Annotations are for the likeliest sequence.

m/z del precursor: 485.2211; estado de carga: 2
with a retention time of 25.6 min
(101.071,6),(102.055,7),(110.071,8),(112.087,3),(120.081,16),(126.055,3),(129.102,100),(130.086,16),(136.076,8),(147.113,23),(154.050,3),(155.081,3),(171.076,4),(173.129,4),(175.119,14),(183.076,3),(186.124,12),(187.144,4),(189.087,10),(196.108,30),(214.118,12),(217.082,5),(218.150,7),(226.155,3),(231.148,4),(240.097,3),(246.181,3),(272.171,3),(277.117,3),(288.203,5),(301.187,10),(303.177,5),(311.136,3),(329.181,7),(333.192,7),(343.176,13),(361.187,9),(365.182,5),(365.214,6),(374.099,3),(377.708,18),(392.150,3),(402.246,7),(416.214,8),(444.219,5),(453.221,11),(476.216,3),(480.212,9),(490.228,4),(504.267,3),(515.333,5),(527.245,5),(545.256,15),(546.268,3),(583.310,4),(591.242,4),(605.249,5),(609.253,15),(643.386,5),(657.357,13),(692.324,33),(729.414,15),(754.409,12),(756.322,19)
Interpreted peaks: 147.113 -> y(1); 218.150 -> y(2); 365.182 -> y(3); 480.212 -> y(4); 609.253 -> y(5); 756.322 -> y(6); 214.118 -> b(2); 361.187 -> b(3); 490.228 -> b(4); 129.102 -> y(1)-H2O; 130.086 -> y(1)-NH3; 301.187 -> y(3)-CH4SO; 416.214 -> y(4)-CH4SO; 545.256 -> y(5)-CH4SO; 591.242 -> y(5)-H2O; 692.324 -> y(6)-CH4SO; 196.108 -> b(2)-H2O; 343.176 -> b(3)-H2O; 186.124 -> a(2); 333.192 -> a(3); 453.221 -> prec-CH4SO^2; 476.216 -> prec-H2O^2; 102.055 -> imm E; 120.081 -> imm F
Candidates:
  (fo)-GKFEDM(ox)AK, very likely, 90%
Modifications: formylation on the N-terminus and oxidation on M6
Elemental formula: C41H64N10O15S
Theoretical neutral mass: 968.4273 Da
Precursor error: +0.3 ppm
Backbone bonds with an ion: 6 of 7
Precursor neutral mass: 968.428 Da
Stretches of unproven order: G1-K2

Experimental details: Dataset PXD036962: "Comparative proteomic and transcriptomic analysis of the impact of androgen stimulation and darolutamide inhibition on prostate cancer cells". Taxonomy: Homo sapiens. The sample: strain: VCaP; material: prostate cancer cell line. Protease for the digest: trypsin. Spectra from Q Exactive Plus, fragmentation method HCD.